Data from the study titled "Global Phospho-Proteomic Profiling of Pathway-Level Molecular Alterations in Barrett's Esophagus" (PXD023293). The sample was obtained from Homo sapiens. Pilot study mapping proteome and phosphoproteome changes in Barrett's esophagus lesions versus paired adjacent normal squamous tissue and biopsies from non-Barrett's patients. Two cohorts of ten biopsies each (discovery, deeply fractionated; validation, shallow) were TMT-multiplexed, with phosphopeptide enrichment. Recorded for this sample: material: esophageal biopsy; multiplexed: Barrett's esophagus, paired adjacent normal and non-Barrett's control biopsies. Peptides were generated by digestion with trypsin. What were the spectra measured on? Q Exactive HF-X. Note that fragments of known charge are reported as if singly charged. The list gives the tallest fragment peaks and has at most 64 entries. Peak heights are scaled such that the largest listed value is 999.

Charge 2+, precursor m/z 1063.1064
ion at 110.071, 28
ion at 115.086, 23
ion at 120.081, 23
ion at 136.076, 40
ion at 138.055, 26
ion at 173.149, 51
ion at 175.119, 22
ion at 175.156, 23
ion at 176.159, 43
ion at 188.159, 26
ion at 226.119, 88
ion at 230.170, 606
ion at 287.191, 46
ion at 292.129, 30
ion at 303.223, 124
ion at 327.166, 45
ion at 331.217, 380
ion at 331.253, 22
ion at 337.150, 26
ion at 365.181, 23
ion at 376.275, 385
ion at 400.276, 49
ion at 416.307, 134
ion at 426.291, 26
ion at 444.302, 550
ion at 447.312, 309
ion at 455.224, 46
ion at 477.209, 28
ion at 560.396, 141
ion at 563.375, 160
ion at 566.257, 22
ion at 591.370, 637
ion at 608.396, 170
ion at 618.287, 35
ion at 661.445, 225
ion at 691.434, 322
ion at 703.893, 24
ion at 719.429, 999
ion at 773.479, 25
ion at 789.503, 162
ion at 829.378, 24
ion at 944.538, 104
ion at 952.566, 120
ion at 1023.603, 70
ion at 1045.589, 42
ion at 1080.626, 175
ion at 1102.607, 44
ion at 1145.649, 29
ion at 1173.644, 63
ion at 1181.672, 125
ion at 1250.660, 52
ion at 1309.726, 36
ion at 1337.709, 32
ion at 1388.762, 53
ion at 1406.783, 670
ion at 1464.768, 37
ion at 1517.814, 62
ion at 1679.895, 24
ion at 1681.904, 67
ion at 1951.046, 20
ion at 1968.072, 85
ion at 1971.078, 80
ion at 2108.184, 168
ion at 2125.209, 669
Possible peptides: {"[TMT6plex]-TLFQPQTGAYQTLAK[TMT6plex]": "confident, 99%"}
Mods: a TMT 6/10/11-plex tag on the N-terminus and a TMT 6/10/11-plex tag on K15
Calculated mass: 2124.1985 Da
From protein: Protein transport protein Sec24C (SEC24C, P53992)
Precursor neutral mass: 2124.198 Da
Marked peaks:
ion at 110.071, 28 [unassigned]
ion at 115.086, 23 [unassigned]
ion at 120.081, 23 [imm F]
ion at 136.076, 40 [imm Y]
ion at 138.055, 26 [unassigned]
ion at 173.149, 51 [unassigned]
ion at 175.119, 22 [unassigned]
ion at 175.156, 23 [unassigned]
ion at 176.159, 43 [unassigned]
ion at 188.159, 26 [unassigned]
ion at 226.119, 88 [int QP]
ion at 230.170, 606 [tag ion]
ion at 287.191, 46 [unassigned]
ion at 292.129, 30 [int YQ]
ion at 303.223, 124 [a1]
ion at 327.166, 45 [int PQT]
ion at 331.217, 380 [b1]
ion at 331.253, 22 [unassigned]
ion at 337.150, 26 [unassigned]
ion at 365.181, 23 [unassigned]
ion at 376.275, 385 [y1]
ion at 400.276, 49 [unassigned]
ion at 416.307, 134 [a2]
ion at 426.291, 26 [b2-H2O]
ion at 444.302, 550 [b2]
ion at 447.312, 309 [y2]
ion at 455.224, 46 [int QPQT]
ion at 477.209, 28 [unassigned]
ion at 560.396, 141 [y3]
ion at 563.375, 160 [a3]
ion at 566.257, 22 [unassigned]
ion at 591.370, 637 [b3]
ion at 608.396, 170 [unassigned]
ion at 618.287, 35 [int PQTGAY]
ion at 661.445, 225 [y4]
ion at 691.434, 322 [a4]
ion at 703.893, 24 [y11^2]
ion at 719.429, 999 [b4]
ion at 773.479, 25 [unassigned]
ion at 789.503, 162 [y5]
ion at 829.378, 24 [unassigned]
ion at 944.538, 104 [b6]
ion at 952.566, 120 [y6]
ion at 1023.603, 70 [y7]
ion at 1045.589, 42 [b7]
ion at 1080.626, 175 [y8]
ion at 1102.607, 44 [b8]
ion at 1145.649, 29 [a9]
ion at 1173.644, 63 [b9]
ion at 1181.672, 125 [y9]
ion at 1250.660, 52 [unassigned]
ion at 1309.726, 36 [y10]
ion at 1337.709, 32 [unassigned]
ion at 1388.762, 53 [y11-H2O]
ion at 1406.783, 670 [y11]
ion at 1464.768, 37 [b11]
ion at 1517.814, 62 [y12-NH3]
ion at 1679.895, 24 [unassigned]
ion at 1681.904, 67 [y13]
ion at 1951.046, 20 [unassigned]
ion at 1968.072, 85 [unassigned]
ion at 1971.078, 80 [unassigned]
ion at 2108.184, 168 [unassigned]
ion at 2125.209, 669 [parent]